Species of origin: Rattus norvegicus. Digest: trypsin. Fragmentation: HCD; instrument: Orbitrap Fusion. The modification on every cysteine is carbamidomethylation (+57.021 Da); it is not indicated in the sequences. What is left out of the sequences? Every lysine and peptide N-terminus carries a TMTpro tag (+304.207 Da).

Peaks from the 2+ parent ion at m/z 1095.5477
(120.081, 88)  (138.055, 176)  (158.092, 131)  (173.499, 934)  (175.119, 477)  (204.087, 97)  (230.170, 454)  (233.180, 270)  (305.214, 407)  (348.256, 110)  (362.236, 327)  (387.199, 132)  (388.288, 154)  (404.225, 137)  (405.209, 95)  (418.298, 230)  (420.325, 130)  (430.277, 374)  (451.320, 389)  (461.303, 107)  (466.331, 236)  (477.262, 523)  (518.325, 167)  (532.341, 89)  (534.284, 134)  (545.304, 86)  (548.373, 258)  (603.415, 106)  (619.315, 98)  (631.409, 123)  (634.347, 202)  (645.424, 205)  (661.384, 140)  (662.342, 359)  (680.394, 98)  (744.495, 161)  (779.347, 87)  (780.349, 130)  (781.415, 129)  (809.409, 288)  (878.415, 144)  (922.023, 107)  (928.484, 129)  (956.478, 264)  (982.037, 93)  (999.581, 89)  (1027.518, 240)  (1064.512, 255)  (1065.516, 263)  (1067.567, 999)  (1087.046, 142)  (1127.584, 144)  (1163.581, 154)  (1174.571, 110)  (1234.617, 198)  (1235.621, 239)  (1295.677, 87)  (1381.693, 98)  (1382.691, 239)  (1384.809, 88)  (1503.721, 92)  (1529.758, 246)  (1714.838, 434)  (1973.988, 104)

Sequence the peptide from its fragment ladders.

In neutral form, the 2+ precursor at m/z 1095.5477 has a mass of 2189.081 Da.

y series, reading in from the C-terminus, initial value water plus a proton (19.018):
y1 175.119: +156.101 = R
y(n) 404.225: +229.106 = a mass that would fit Q + T
y(n) 619.315: +215.090 = a mass that would fit N + T, or Q + S
y(n) 779.347: +160.032 = C(+57.02)
y(n) 878.415: +99.068 = V
y(n) 1064.512: +186.097 = a mass that would fit W, or S + V
y(n) 1163.581: +99.069 = V
y(n) 1234.617: +71.036 = A
y(n) 1381.693: +147.076 = F
The gap from the last y ion to the whole peptide (MH+) is 808.40, which corresponds to a gap, left open

Start at 1.007 (a proton) and follow the b series from the N-terminus:
b1 362.236: +361.229 = G with the terminal +304.21
b2 477.262: +115.026 = D
b3 534.284: +57.022 = G
b4 662.342: +128.058 = Q
b5 809.409: +147.067 = F
b6 956.478: +147.069 = F
b7 1027.518: +71.040 = A

Putting the steps together: GDGQFFAV[186.097 Da]VC[215.090 Da][229.106 Da]R. This is not a full sequence.

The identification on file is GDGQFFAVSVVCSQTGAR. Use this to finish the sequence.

SV accounts for the 186.097 gap (calc. 186.100).
SQ accounts for the 215.090 gap (calc. 215.091).
TGA accounts for the 229.106 gap (calc. 229.106).
Its calculated mass is 2189.086 Da, and the precursor gives 2189.081.

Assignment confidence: 0.99
Matched peaks: 120.081 (immonium F), 158.092 (y1-NH3+), 175.119 (y1+), 305.214 (tag ion), 362.236 (b1+), 387.199 (y4-NH3+), 404.225 (y4+), 477.262 (b2+), 534.284 (b3+), 619.315 (y6+), 634.347 (a4+), 662.342 (b4+), 779.347 (y7+), 781.415 (a5+), 809.409 (b5+), 878.415 (y8+), 928.484 (a6+), 956.478 (b6+), 1027.518 (b7+), 1064.512 (y10+), 1065.516 (y10+ isotope), 1163.581 (y11+), 1234.617 (y12+), 1235.621 (y12+ isotope), 1381.693 (y13+)